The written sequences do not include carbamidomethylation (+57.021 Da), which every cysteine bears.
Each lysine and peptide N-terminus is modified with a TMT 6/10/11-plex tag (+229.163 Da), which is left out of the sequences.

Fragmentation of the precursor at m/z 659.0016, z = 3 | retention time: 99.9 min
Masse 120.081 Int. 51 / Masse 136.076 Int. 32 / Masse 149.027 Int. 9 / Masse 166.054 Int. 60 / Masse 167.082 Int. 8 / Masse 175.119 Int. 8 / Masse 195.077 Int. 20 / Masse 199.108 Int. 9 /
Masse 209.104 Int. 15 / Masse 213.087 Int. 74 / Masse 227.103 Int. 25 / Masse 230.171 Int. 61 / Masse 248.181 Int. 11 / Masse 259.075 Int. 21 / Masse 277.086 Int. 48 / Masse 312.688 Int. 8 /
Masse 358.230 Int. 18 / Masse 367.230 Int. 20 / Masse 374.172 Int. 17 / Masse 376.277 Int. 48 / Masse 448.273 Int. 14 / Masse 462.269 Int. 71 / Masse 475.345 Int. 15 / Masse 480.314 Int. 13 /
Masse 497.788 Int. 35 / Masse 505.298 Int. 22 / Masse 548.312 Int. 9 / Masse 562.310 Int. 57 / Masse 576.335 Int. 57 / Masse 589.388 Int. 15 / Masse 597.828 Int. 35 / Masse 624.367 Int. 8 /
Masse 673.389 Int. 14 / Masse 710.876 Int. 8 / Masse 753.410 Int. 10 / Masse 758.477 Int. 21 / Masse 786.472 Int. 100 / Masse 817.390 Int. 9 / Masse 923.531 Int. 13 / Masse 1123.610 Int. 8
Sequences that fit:
- QFAPIHAEAPEFIEM[Oxidation] (secure, 99%)
Mods: oxidation on M15 | Calculated mass: 1973.9760 Da | Precursor error: +3.5 ppm | Bond coverage: 11 of 14 | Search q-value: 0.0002 | Protein match: ATP synthase F(1) complex catalytic subunit beta, mitochondrial (Atp5f1b, P56480) | Species: Mus musculus | Cleavage: one end was not made by the enzyme
Marked peaks:
* 166.054 = y1
* 358.230 = b1
* 505.298 = b2
* 576.335 = b3
* 673.389 = b4
* 786.472 = b5
* 923.531 = b6
* 462.269 = b6++
* 497.788 = b7++
* 1123.610 = b8
* 562.310 = b8++
* 597.828 = b9++
* 710.876 = b11++
* 277.086 = y2-H2O
* 758.477 = a5
* 199.108 = int(PE-CO)
* 209.104 = int(HA)
* 227.103 = int(PE)
* 374.172 = int(PEF)
* 120.081 = F immonium
* 230.171 = whole tag

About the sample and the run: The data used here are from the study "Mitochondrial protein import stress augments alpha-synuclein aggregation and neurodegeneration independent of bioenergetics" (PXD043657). Taxon: Mus musculus. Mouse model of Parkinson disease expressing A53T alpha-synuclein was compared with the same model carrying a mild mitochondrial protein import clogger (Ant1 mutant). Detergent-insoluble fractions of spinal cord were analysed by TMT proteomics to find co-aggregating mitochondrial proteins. Conditions of this sample: material: spinal cord, Triton X-100 insoluble fraction; extract: 0.5% Triton X-100 insoluble fraction. Cleavage enzyme: trypsin. Data acquired on Orbitrap Fusion Lumos.